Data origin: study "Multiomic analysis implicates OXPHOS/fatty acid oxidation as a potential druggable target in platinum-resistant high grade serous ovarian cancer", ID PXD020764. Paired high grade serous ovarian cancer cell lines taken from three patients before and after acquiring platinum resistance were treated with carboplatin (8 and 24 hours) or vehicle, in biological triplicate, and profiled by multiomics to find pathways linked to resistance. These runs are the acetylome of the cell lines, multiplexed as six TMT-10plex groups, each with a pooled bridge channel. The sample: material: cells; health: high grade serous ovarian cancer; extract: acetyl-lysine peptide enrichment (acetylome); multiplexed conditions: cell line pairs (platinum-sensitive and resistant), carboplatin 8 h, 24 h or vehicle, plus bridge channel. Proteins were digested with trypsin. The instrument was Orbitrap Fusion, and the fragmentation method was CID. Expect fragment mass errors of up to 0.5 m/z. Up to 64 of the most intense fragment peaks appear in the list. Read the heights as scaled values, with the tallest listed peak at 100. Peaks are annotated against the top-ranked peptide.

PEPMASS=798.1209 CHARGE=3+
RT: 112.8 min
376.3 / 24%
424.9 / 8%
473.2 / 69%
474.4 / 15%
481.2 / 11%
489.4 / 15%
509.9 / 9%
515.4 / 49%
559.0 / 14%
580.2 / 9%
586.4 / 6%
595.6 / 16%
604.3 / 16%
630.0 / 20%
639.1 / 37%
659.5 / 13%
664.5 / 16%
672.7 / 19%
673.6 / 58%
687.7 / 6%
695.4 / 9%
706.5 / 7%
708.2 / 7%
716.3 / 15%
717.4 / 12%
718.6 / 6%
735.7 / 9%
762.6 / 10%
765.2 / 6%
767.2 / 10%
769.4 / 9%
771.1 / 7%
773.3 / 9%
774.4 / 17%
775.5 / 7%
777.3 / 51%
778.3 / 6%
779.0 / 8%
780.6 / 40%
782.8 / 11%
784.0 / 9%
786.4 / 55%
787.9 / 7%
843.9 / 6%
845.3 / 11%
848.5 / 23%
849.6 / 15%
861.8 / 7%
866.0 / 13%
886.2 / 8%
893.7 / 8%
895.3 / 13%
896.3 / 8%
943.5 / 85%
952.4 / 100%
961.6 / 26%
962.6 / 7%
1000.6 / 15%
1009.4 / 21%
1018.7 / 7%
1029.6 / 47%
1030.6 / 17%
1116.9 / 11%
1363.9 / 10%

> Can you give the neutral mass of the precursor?
From (m/z − 1.00728) × 3 we get 2391.341 Da.

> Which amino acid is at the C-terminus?
That is lysine (K).

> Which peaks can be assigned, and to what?
y1 at 376.3, y2 at 489.4, y3 at 604.3, y5 at 845.3, y7 at 1029.6, y7++ at 515.4, y8 at 1116.9, y8++ at 559.0, y10++ at 659.5, y12++ at 716.3, y13++ at 773.3, y15++ at 843.9, b4 at 706.5, b5 at 777.3, b6 at 848.5, b6++ at 424.9, b7 at 961.6, b8 at 1018.7, b10++ at 595.6, b11++ at 639.1, b12 at 1363.9, b16++ at 895.3, b17++ at 952.4, b18++ at 1009.4, b11-H2O++ at 630.0, b12-H2O++ at 673.6, b16-H2O++ at 886.2, y4 or b14++ at 774.4, b17-H2O++ or b7-H2O at 943.5, b8-H2O or b18-NH3++ at 1000.6, b5 isotope at 778.3, b6 isotope at 849.6, b7 isotope at 962.6, y7 isotope at 1030.6

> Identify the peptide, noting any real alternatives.
(tmt)-SYLLAALGGNSSPSAK(ac)DIK(tmt)
Est. probability: 0.99

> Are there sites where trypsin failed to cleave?
None present.

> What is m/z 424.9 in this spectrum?
m/z 424.9 corresponds to b6++, i.e. the first 6 residues (SYLLAA), charge 2+.